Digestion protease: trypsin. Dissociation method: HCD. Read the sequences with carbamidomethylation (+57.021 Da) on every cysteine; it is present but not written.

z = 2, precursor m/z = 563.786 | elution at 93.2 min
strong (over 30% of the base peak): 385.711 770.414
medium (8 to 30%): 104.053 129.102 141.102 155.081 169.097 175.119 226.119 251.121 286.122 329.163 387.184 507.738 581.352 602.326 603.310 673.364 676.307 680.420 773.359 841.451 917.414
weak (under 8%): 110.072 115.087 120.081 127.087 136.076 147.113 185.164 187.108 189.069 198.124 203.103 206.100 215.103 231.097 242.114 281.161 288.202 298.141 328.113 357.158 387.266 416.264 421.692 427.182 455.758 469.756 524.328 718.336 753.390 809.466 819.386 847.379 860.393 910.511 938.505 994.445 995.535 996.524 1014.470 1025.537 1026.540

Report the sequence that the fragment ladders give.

The precursor sits at m/z 563.786 with charge 2+, so the neutral mass is 1125.557 Da.

Starting from water plus a proton (19.018), the y series reads from the C-terminus:
y1 175.119: +156.101 = R
y2 288.202: +113.083 = L/I
y3 416.264: +128.062 = Q
y ion 602.326: +186.062 = a gap that fits W, or A + D, or E + G (order open)
y ion 673.364: +71.038 = A
y ion 770.414: +97.050 = P
y ion 841.451: +71.037 = A
y ion 938.505: +97.054 = P
y ion 995.535: +57.030 = G
Beyond the last y ion, up to the whole peptide (MH+): 131.03 = M

b ions in order from the N-terminus, measured from a proton (1.007):
b2 189.069: +188.062 = a gap that fits G + M, or S + T (order open)
b3 286.122: +97.053 = P
b4 357.158: +71.036 = A

Together the steps give MGPAPA[gap 186.062]QLR, with each open stretch written as its mass. L stands for leucine or isoleucine, which have the same mass.

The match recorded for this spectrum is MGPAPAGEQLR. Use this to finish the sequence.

186.062: GE, 186.064 by calculation
The whole peptide comes to 1125.560 Da, against 1125.557 measured.

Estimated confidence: almost certain
Annotation: 104.053 immonium M; 127.087 int. GP-28; 141.102 int. PA-28; 155.081 int. GP; 169.097 int. PA; 175.119 y1; 189.069 b2; 226.119 int. GPA; 286.122 b3; 288.202 y2; 329.163 a4; 357.158 b4; 385.711 y7^2+; 416.264 y3; 469.756 y9^2+; 602.326 y5; 673.364 y6; 753.390 y7-17; 770.414 y7; 841.451 y8; 938.505 y9; 995.535 y10